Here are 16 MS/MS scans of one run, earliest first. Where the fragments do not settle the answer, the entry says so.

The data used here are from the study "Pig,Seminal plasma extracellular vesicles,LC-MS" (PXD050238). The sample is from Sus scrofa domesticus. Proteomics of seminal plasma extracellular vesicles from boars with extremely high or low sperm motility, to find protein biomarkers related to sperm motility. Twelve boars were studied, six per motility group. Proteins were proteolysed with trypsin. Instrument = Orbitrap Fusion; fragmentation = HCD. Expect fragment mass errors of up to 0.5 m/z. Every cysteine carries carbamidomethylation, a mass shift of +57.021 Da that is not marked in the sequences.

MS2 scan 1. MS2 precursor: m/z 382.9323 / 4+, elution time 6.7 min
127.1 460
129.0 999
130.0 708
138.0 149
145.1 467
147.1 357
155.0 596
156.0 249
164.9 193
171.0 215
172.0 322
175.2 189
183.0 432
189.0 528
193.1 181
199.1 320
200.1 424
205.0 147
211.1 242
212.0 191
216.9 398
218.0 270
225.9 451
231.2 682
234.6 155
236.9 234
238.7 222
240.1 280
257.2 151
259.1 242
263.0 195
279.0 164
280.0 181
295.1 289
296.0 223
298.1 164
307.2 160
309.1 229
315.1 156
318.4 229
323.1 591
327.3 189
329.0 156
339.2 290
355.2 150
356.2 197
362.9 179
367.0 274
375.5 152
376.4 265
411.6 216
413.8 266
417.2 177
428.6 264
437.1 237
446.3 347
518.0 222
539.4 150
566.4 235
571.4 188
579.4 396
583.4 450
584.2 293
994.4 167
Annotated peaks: 147.1 y(1) | 446.3 y(4) | 583.4 y(5) | 413.8 y(7)(2+) | 579.4 y(10)(2+) | 145.1 b(2) | 259.1 b(3) | 200.1 y(2)-H2O | 127.1 b(2)-H2O | 355.2 b(4)-NH3 | 231.2 a(3)
Candidate: SGNLSEDDKHNNAK, 99%
Molecular formula: C60H97N21O26

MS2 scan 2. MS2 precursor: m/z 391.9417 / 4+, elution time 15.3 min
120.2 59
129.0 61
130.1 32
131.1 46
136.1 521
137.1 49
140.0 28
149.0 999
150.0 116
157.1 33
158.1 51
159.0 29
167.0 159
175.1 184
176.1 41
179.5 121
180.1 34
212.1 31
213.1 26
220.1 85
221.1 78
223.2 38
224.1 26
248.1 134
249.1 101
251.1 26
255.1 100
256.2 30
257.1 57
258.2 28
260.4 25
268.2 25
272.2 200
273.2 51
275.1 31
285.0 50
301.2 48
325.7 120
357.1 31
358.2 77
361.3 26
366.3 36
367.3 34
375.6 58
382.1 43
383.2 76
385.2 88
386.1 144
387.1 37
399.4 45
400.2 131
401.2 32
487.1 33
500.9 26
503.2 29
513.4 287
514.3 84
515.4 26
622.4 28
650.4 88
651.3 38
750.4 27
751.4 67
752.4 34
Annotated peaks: 175.1 y(1) | 272.2 y(2) | 400.2 y(3) | 513.4 y(4) | 650.4 y(5) | 325.7 y(5)(2+) | 399.4 y(6)(2+) | 158.1 y(1)-NH3 | 255.1 y(2)-NH3 | 248.1 b(2)-H2O | 386.1 b(3)-NH3 | 120.2 F immonium | 136.1 Y immonium | 387.1 b(3)-NH3 M+1 | 401.2 y(3) M+1 | 514.3 y(4) M+1 | 651.3 y(5) M+1
Candidate: QHHYSDFHLQPR, 99%
Molecular formula: C70H97N23O19

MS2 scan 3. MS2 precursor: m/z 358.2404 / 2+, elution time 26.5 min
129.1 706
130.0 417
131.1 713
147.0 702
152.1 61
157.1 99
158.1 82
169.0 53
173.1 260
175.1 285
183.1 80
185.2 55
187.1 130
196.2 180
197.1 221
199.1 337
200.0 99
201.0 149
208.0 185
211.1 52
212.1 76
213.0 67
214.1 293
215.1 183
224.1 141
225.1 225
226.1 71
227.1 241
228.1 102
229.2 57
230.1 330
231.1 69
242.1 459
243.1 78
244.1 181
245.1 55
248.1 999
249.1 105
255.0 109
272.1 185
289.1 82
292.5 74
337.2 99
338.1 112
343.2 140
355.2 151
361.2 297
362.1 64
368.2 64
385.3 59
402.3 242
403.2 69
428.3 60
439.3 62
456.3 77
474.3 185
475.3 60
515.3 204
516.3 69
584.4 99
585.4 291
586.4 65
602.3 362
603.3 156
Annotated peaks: 147.0 y(1) | 248.1 y(2) | 361.2 y(3) | 474.3 y(4) | 602.3 y(6) | 242.1 b(3) | 355.2 b(4) | 129.1 y(1)-H2O | 230.1 y(2)-H2O | 343.2 y(3)-H2O | 456.3 y(4)-H2O | 224.1 b(3)-H2O | 337.2 b(4)-H2O | 214.1 a(3) | 362.1 y(3) M+1 | 475.3 y(4) M+1 | 603.3 y(6) M+1
Candidate: IGALLTK, 50%; or LGALLTK, 50%
I/L variants: identical fragment masses.

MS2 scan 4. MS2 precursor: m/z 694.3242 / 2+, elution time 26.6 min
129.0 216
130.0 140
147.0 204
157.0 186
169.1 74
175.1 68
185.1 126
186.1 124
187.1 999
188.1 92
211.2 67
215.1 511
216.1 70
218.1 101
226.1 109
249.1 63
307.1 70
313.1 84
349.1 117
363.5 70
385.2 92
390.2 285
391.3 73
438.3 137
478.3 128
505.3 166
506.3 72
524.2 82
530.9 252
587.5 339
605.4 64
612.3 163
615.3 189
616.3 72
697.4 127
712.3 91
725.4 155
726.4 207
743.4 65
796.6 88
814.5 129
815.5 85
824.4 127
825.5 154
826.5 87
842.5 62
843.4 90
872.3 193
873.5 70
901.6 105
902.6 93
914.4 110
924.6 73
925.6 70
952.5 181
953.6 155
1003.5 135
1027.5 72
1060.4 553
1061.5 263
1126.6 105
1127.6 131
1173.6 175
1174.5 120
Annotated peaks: 147.0 y(1) | 218.1 y(2) | 349.1 y(3) | 478.3 y(4) | 615.3 y(5) | 743.4 y(6) | 872.3 y(7) | 1003.5 y(8) | 1060.4 y(9) | 530.9 y(9)(2+) | 1173.6 y(10) | 587.5 y(10)(2+) | 215.1 b(2) | 385.2 b(4) | 129.0 y(1)-H2O | 187.1 a(2) | 616.3 y(5) M+1 | 873.5 y(7) M+1 | 1061.5 y(9) M+1 | 1174.5 y(10) M+1
Candidate: DVLGMEQHEMAK, 99%
Molecular formula: C57H94N16O20S2

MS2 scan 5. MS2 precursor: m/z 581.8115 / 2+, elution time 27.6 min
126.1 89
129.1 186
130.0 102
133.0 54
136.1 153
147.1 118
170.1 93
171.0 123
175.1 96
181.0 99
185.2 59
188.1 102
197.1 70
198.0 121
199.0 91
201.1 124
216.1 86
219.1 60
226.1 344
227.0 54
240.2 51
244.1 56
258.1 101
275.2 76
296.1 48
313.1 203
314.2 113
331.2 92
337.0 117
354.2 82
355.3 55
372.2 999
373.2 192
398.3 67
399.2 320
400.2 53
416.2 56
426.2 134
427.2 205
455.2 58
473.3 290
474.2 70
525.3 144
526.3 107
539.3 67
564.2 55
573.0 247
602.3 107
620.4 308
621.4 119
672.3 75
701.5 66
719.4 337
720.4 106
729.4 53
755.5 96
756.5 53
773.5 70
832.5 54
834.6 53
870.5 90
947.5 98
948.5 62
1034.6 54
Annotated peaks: 147.1 y(1) | 275.2 y(2) | 372.2 y(3) | 473.3 y(4) | 620.4 y(5) | 719.4 y(6) | 832.5 y(7) | 947.5 y(8) | 1034.6 y(9) | 216.1 b(2) | 331.2 b(3) | 258.1 y(2)-NH3 | 354.2 y(3)-H2O | 455.2 y(4)-H2O | 602.3 y(5)-H2O | 701.5 y(6)-H2O | 198.0 b(2)-H2O | 313.1 b(3)-H2O | 426.2 b(4)-H2O | 427.2 b(4)-NH3 | 525.3 b(5)-H2O | 672.3 b(6)-H2O | 773.5 b(7)-H2O | 870.5 b(8)-H2O | 188.1 a(2) | 416.2 a(4) | 573.0 p-H2O(2+) | 373.2 y(3) M+1 | 621.4 y(5) M+1 | 720.4 y(6) M+1 | 948.5 y(8) M+1
Candidate: QSDIVFTPQK, 99%
Molecular formula: C52H83N13O17

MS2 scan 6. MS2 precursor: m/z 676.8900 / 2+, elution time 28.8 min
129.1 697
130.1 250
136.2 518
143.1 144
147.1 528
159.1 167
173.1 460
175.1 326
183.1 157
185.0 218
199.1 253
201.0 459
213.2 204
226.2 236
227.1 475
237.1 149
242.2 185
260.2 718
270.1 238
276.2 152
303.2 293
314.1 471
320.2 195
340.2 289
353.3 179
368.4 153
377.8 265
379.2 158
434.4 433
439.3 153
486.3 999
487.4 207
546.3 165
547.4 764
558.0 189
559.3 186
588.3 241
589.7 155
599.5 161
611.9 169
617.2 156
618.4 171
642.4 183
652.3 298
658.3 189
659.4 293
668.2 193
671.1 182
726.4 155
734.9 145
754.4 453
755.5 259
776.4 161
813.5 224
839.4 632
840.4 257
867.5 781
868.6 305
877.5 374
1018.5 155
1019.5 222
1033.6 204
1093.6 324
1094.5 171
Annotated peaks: 147.1 y(1) | 260.2 y(2) | 486.3 y(4) | 599.5 y(5) | 1033.6 y(9) | 320.2 b(2) | 617.2 b(5) | 754.4 b(6) | 377.8 b(6)(2+) | 867.5 b(7) | 434.4 b(7)(2+) | 1093.6 b(9) | 547.4 b(9)(2+) | 129.1 y(1)-H2O | 242.2 y(2)-H2O | 303.2 b(2)-NH3 | 726.4 a(6) | 487.4 y(4) M+1 | 755.5 b(6) M+1 | 868.6 b(7) M+1 | 1094.5 b(9) M+1
Candidate: YRPLSHLPEIK, 99%
Molecular formula: C63H101N17O16

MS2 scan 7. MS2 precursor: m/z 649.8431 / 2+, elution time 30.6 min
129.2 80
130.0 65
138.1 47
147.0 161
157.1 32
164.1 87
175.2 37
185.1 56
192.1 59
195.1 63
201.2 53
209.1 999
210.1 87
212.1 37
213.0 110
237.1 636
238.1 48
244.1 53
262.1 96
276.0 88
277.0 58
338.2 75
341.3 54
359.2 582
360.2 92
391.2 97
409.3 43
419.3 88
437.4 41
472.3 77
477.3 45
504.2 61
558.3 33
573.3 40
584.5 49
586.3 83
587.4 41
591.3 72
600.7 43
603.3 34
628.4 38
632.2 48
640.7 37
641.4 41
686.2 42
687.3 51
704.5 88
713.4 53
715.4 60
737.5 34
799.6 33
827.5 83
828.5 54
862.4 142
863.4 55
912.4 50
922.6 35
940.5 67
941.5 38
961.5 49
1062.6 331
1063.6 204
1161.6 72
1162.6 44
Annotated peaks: 147.0 y(1) | 262.1 y(2) | 359.2 y(3) | 472.3 y(4) | 586.3 y(5) | 715.4 y(6) | 862.4 y(7) | 961.5 y(8) | 1062.6 y(9) | 1161.6 y(10) | 237.1 b(2) | 338.2 b(3) | 437.4 b(4) | 584.5 b(5) | 713.4 b(6) | 827.5 b(7) | 940.5 b(8) | 129.2 y(1)-H2O | 244.1 y(2)-H2O | 341.3 y(3)-H2O | 419.3 b(4)-H2O | 922.6 b(8)-H2O | 209.1 a(2) | 409.3 a(4) | 360.2 y(3) M+1 | 587.4 y(5) M+1 | 828.5 b(7) M+1 | 863.4 y(7) M+1 | 941.5 b(8) M+1 | 1063.6 y(9) M+1 | 1162.6 y(10) M+1
Candidate: HVTVFENLPDK, 99%
Molecular formula: C59H91N15O18

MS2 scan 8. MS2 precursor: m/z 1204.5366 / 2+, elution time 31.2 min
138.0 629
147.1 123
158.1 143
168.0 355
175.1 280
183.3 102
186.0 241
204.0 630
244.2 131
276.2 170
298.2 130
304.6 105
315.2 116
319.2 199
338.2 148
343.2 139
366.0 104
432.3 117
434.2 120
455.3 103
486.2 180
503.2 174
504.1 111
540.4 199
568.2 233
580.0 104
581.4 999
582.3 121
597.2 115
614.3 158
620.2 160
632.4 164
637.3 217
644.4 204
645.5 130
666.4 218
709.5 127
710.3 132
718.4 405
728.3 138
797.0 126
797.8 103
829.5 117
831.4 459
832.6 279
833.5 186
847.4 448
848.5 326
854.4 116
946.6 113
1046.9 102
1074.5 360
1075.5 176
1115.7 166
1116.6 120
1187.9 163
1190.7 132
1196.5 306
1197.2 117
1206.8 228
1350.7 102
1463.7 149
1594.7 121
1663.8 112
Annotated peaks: 175.1 y(1) | 338.2 y(2) | 581.4 y(4) | 718.4 y(5) | 831.4 y(6) | 1074.5 y(8) | 1463.7 y(11) | 797.0 y(12)(2+) | 1663.8 y(13) | 503.2 b(5) | 632.4 b(6) | 158.1 y(1)-NH3 | 666.4 y(10)-H2O(2+) | 486.2 b(5)-NH3 | 614.3 b(6)-H2O | 728.3 b(7)-NH3 | 1196.5 p-NH3(2+) | 582.3 y(4) M+1 | 1075.5 y(8) M+1
Candidate: STENAELAENCDKDLHGWYR, 99%
Molecular formula: C101H150N30O37S

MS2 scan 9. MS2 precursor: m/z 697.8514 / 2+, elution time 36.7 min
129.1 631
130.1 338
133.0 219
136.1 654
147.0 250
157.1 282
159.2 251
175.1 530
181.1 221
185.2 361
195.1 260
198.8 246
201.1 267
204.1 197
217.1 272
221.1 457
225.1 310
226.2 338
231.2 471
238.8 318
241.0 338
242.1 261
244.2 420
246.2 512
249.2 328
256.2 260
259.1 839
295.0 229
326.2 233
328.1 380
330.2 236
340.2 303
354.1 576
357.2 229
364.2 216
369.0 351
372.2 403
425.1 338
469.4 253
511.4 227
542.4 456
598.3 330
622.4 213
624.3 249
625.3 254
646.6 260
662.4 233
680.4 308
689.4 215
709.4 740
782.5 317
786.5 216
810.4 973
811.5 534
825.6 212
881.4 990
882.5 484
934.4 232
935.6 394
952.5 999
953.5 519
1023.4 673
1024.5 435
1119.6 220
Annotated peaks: 175.1 y(1) | 246.2 y(2) | 622.4 y(6) | 709.4 y(7) | 810.4 y(8) | 881.4 y(9) | 952.5 y(10) | 1023.4 y(11) | 259.1 b(2) | 372.2 b(3) | 157.1 y(1)-H2O | 934.4 y(10)-H2O | 1119.6 y(12)-NH3 | 624.3 y(13)-H2O(2+) | 241.0 b(2)-H2O | 425.1 b(4)-H2O | 231.2 a(2) | 811.5 y(8) M+1 | 882.5 y(9) M+1 | 953.5 y(10) M+1 | 1024.5 y(11) M+1
Candidate: EELAAATSAAFSAR, 99%
Molecular formula: C59H95N17O22

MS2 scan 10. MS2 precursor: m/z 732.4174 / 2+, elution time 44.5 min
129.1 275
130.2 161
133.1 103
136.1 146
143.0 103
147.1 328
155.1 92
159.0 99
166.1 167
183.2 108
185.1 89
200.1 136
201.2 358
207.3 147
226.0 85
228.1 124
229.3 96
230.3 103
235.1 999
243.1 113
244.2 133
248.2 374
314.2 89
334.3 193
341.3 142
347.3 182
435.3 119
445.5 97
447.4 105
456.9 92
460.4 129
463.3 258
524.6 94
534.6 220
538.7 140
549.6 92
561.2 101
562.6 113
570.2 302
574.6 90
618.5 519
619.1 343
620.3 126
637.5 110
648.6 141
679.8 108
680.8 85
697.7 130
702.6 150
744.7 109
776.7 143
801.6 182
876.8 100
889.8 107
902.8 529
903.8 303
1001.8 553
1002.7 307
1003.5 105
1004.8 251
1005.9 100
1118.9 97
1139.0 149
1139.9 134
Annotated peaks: 147.1 y(1) | 248.2 y(2) | 347.3 y(3) | 460.4 y(4) | 702.6 y(6) | 801.6 y(7) | 902.8 y(8) | 1001.8 y(9) | 570.2 y(10)(2+) | 618.5 y(11)(2+) | 463.3 b(4) | 562.6 b(5) | 1004.8 b(9) | 230.3 y(2)-H2O | 201.2 a(2) | 435.3 a(4) | 903.8 y(8) M+1 | 1002.7 y(9) M+1 | 1005.9 b(9) M+1
Candidate: DLPHVTVNQLVTK, 99%
Molecular formula: C65H110N18O20

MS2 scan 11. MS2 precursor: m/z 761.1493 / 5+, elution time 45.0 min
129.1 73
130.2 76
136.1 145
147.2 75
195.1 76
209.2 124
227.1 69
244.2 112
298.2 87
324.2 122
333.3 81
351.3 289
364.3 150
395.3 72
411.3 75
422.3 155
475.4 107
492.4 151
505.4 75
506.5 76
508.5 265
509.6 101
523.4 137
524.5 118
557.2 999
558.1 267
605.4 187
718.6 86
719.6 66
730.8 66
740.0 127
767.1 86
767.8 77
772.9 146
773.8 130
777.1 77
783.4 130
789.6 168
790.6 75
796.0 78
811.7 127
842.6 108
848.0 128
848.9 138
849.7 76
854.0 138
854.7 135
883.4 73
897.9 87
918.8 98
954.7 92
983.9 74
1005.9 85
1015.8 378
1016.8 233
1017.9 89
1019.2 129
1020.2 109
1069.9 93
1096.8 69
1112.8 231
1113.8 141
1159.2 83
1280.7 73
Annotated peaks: 147.2 y(1) | 364.3 y(3) | 492.4 y(4) | 605.4 y(5) | 718.6 y(6) | 789.6 y(7) | 395.3 y(7)(2+) | 1015.8 y(9) | 508.5 y(9)(2+) | 1112.8 y(10) | 557.2 y(10)(2+) | 351.3 b(3) | 422.3 b(4) | 523.4 b(5) | 883.4 b(17)(2+) | 772.9 b(21)(3+) | 854.0 b(23)(3+) | 130.2 y(1)-NH3 | 475.4 y(4)-NH3 | 333.3 b(3)-H2O | 505.4 b(5)-H2O | 506.5 b(5)-NH3 | 136.1 Y immonium | 790.6 y(7) M+1 | 1016.8 y(9) M+1 | 1113.8 y(10) M+1
Candidate: VNHATPSAAYAHSADRDWYSDNEMPPEALIQGCK, 99%
Molecular formula: C163H241N47O55S2

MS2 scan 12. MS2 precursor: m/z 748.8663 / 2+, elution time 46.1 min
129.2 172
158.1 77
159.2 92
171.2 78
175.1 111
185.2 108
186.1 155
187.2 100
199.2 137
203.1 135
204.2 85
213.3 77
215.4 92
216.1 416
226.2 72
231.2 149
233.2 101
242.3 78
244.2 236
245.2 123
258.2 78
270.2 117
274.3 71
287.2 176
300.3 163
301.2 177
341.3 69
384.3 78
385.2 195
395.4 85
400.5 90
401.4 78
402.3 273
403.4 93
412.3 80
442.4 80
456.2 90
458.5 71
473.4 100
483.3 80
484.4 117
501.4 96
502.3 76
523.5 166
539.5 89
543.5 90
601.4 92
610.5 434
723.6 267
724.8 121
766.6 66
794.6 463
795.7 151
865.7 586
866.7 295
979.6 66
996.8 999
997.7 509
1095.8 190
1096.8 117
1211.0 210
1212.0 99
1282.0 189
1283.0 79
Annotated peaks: 175.1 y(1) | 395.4 y(3) | 523.5 y(4) | 610.5 y(5) | 723.6 y(6) | 794.6 y(7) | 865.7 y(8) | 996.8 y(9) | 1095.8 y(10) | 1211.0 y(11) | 1282.0 y(12) | 216.1 b(2) | 287.2 b(3) | 402.3 b(4) | 501.4 b(5) | 979.6 y(9)-NH3 | 199.2 b(2)-NH3 | 270.2 b(3)-NH3 | 384.3 b(4)-H2O | 385.2 b(4)-NH3 | 483.3 b(5)-H2O | 484.4 b(5)-NH3 | 473.4 a(5) | 403.4 b(4) M+1 | 724.8 y(6) M+1 | 795.7 y(7) M+1 | 866.7 y(8) M+1 | 997.7 y(9) M+1 | 1096.8 y(10) M+1 | 1212.0 y(11) M+1 | 1283.0 y(12) M+1
Candidate: TNADVMAALSQGYR, 99%
Molecular formula: C62H101N19O22S

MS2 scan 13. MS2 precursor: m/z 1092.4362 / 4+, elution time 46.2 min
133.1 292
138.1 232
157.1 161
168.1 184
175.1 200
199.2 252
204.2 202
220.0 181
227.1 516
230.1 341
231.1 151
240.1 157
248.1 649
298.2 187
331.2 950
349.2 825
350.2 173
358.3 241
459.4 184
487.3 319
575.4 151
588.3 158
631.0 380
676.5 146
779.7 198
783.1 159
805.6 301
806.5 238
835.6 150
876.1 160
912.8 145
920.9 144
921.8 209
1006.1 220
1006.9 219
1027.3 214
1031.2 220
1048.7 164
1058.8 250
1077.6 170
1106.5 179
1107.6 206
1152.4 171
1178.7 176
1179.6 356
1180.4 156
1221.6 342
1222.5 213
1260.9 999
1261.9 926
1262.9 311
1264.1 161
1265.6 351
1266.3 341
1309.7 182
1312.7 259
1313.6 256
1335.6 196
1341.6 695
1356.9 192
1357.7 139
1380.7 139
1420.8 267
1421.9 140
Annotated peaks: 676.5 y(5) | 805.6 y(6) | 1260.9 y(11) | 631.0 y(11)(2+) | 1420.8 y(12) | 779.7 y(13)(2+) | 1058.8 y(18)(2+) | 1221.6 y(32)(3+) | 248.1 b(2) | 349.2 b(3) | 575.4 b(5) | 835.6 b(7) | 350.2 b(3) M+1 | 1261.9 y(11) M+1 | 1421.9 y(12) M+1
Candidate: CSTPEMECGSSGTCISPSHWCDGILHCPGGEDENQCVR, 90%
Molecular formula: C172H264N54O66S7

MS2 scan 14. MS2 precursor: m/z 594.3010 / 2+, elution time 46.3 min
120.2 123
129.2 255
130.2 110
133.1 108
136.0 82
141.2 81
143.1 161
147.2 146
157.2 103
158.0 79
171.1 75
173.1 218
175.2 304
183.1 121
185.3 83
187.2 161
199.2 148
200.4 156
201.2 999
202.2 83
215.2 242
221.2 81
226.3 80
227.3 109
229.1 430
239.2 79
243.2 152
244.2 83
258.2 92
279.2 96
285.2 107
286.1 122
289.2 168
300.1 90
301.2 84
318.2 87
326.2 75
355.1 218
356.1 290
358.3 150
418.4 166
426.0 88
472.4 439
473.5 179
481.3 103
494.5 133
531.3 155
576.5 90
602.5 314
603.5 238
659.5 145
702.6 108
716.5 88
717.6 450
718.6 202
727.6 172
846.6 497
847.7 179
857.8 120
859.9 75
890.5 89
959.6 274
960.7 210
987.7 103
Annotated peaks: 175.2 y(1) | 289.2 y(2) | 418.4 y(3) | 531.3 y(4) | 602.5 y(5) | 717.6 y(6) | 846.6 y(7) | 959.6 y(8) | 229.1 b(2) | 157.2 y(1)-H2O | 201.2 a(2) | 718.6 y(6) M+1 | 847.7 y(7) M+1 | 960.7 y(8) M+1
Candidate: DILEDAIENR, 99%
Molecular formula: C49H82N14O20

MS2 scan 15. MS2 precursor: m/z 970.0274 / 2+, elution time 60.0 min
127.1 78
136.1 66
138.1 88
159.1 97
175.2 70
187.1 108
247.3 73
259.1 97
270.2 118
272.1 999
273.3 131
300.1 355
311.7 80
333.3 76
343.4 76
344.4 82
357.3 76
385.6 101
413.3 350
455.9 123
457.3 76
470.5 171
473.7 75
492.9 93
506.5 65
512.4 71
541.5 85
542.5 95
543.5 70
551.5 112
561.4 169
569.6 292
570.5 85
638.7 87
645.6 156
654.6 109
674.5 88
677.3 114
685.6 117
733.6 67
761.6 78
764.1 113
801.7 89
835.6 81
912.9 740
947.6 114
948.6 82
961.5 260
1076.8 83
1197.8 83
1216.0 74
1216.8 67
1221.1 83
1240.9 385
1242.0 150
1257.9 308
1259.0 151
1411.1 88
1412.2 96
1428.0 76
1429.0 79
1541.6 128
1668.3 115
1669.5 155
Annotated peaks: 175.2 y(1) | 801.7 y(6) | 1257.9 y(11) | 1428.0 y(13) | 764.1 y(14)(2+) | 912.9 y(17)(2+) | 187.1 b(2) | 300.1 b(3) | 413.3 b(4) | 512.4 b(5) | 569.6 b(6) | 551.5 b(6)-H2O | 761.6 b(8)-H2O | 159.1 a(2) | 385.6 a(4) | 541.5 a(6) | 654.6 a(7) | 272.1 y(2) or a(3) | 961.5 p-H2O(2+) | 570.5 b(6) M+1 | 1259.0 y(11) M+1 | 1429.0 y(13) M+1
Candidate: DALLVGIPTGSNPFREPR, 99%
Molecular formula: C86H139N25O26

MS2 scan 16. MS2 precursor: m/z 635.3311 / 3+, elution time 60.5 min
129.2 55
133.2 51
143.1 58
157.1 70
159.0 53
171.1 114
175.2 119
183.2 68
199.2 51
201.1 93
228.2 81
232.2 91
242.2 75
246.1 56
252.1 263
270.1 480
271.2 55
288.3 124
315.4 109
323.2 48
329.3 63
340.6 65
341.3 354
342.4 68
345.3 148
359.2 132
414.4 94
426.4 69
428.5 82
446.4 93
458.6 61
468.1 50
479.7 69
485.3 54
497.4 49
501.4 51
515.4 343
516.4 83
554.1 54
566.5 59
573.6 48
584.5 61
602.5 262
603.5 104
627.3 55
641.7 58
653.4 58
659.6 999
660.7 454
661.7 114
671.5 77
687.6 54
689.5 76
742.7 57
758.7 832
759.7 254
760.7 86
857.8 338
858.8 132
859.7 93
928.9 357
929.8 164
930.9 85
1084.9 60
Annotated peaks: 175.2 y(1) | 232.2 y(2) | 345.3 y(3) | 458.6 y(4) | 515.4 y(5) | 602.5 y(6) | 659.6 y(7) | 758.7 y(8) | 857.8 y(9) | 928.9 y(10) | 1084.9 y(12) | 201.1 b(2) | 288.3 b(3) | 359.2 b(4) | 446.4 b(5) | 584.5 y(6)-H2O | 641.7 y(7)-H2O | 183.2 b(2)-H2O | 341.3 b(4)-H2O | 428.5 b(5)-H2O | 516.4 y(5) M+1 | 603.5 y(6) M+1 | 660.7 y(7) M+1 | 759.7 y(8) M+1 | 858.8 y(9) M+1 | 929.8 y(10) M+1
Candidate: [+42.0106]-ASSASSTADGVAVVGSGLIGR, 99%
Molecular formula: C78H134N24O31